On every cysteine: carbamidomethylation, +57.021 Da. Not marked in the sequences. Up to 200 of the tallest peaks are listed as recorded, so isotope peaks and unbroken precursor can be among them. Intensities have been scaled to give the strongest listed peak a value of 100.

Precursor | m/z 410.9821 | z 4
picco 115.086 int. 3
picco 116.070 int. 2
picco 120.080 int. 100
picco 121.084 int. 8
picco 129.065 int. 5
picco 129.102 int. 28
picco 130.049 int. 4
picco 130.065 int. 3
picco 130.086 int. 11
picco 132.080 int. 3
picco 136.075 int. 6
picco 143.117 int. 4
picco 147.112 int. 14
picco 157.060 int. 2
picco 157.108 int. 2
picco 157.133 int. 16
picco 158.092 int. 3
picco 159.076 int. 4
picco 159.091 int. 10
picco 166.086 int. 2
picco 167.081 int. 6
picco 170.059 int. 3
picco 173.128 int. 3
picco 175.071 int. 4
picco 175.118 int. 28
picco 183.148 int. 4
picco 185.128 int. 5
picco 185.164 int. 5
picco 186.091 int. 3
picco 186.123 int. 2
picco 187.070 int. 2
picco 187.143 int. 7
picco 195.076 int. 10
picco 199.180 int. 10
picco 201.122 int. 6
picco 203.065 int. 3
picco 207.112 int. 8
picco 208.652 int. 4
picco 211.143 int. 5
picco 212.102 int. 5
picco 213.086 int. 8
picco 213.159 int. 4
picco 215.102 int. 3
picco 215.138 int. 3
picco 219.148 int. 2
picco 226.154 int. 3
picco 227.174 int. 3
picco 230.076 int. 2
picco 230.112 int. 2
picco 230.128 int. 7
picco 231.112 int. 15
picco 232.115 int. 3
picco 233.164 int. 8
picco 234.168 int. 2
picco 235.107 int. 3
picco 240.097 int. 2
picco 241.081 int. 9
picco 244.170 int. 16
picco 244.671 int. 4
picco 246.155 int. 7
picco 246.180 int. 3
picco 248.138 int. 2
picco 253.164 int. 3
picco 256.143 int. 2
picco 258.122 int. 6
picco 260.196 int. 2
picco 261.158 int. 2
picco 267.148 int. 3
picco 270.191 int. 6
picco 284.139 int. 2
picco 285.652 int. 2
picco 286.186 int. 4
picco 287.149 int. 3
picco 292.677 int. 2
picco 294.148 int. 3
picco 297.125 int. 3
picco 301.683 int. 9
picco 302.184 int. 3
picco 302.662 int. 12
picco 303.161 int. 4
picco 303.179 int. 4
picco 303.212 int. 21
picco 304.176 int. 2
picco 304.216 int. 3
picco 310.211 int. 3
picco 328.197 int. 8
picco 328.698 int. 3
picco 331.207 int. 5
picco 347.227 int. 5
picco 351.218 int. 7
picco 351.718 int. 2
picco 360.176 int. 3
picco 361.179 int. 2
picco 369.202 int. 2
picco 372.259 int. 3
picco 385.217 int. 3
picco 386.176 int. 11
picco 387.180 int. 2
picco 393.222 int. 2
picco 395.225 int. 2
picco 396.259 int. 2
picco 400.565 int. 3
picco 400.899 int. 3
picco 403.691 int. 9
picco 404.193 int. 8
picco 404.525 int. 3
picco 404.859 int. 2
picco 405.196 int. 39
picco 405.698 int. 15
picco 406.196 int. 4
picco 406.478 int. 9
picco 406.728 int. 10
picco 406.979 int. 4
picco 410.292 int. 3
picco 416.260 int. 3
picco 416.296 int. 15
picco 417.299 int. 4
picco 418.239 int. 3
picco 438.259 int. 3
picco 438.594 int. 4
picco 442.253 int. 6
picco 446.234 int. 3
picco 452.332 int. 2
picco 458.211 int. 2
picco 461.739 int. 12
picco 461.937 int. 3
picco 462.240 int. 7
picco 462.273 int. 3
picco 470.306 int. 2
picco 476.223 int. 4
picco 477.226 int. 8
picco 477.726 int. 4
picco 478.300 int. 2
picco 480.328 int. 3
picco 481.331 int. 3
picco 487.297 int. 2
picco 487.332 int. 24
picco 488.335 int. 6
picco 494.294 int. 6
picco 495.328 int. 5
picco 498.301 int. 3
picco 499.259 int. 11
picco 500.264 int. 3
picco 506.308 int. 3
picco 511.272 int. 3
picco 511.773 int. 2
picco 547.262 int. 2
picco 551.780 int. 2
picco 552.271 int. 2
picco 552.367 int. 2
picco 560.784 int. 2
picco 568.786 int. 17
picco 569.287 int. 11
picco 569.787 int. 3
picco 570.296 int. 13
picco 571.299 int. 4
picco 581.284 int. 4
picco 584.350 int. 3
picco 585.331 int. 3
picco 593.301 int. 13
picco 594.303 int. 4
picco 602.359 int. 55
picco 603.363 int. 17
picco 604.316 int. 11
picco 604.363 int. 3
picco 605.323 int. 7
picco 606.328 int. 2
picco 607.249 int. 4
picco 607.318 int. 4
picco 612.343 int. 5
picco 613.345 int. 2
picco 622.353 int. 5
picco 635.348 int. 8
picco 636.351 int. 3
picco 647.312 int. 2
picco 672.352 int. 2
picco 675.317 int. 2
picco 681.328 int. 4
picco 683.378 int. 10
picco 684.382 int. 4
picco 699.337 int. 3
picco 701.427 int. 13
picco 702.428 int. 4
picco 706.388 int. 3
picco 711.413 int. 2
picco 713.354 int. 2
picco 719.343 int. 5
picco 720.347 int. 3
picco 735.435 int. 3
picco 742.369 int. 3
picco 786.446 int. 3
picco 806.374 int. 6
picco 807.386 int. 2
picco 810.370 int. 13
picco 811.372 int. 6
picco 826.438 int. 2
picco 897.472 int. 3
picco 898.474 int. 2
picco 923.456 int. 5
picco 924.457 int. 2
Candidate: QEALRNDLVDALKR
P(correct): 0.99
Modified residues: none; Formula: C69H121N23O23; Precursor mass error: -0.8 ppm; Explained intensity: 39%; Bonds covered: 9 of 13; From protein: F-actin-capping protein subunit beta (CAPZB, A0A671TJJ0); Location: 263-276; Species: Sparus aurata; Observed mass: 1639.899 Da; Residues whose order the peaks leave open: Q1-E2, R5-L8
Peak labels: 157.108 is y1-H2O+, 158.092 is y1-NH3+, 175.118 is y1+, 208.652 is y3++, 230.112 is a2+, 240.097 is b2-H2O+, 241.081 is b2-NH3+, 244.170 is y4++, 244.671 is y4++ isotope, 286.186 is y2-NH3+, 292.677 is y5-H2O++, 301.683 is y5++, 302.184 is y5++ isotope, 303.212 is y2+, 304.216 is y2+ isotope, 351.218 is y6++, 351.718 is y6++ isotope, 386.176 is int. RND, 387.180 is int. RND isotope, 400.565 is y10+++, 400.899 is y10+++ isotope, 405.196 is b7-H2O++, 405.698 is b7-H2O++ isotope, 406.196 is b7-H2O++ 2nd isotope, 406.478 is p-H2O++++, 406.728 is p-NH3++++, 406.979 is p-NH3++++ isotope, 416.296 is y3+, 417.299 is y3+ isotope, 438.259 is y11+++, 438.594 is y11+++ isotope, 461.739 is b8-H2O++, 461.937 is y12+++, 462.240 is b8-H2O++ isotope, 462.273 is y12+++ isotope, 470.306 is y4-NH3+, 487.332 is y4+, 488.335 is y4+ isotope, 499.259 is int. LRND, 500.264 is int. LRND isotope, 511.272 is b9-H2O++, 511.773 is b9-H2O++ isotope, 568.786 is b10-H2O++, 569.287 is b10-H2O++ isotope, 569.787 is b10-H2O++ 2nd isotope, 584.350 is y5-H2O+, 585.331 is y5-NH3+, 602.359 is y5+, 603.363 is y5+ isotope, 604.363 is y5+ 2nd isotope, 701.427 is y6+, 702.428 is y6+ isotope, 810.370 is b7-NH3+, 811.372 is b7-NH3+ isotope, 923.456 is b8-NH3+, 924.457 is b8-NH3+ isotope
Likely interfering peptide: QFFSDWRDK (3+, m/z 410.20): 147.112 is y1+, 418.239 is y3+, 604.316 is y4+, 719.343 is y5+, 806.374 is y6+

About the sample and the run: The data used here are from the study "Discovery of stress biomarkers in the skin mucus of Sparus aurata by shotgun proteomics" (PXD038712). This one is from Sparus aurata. Conditions of this sample: material: skin mucus; treatment: hypoxia. Enzyme used for proteolysis: trypsin. Instrument | Q Exactive.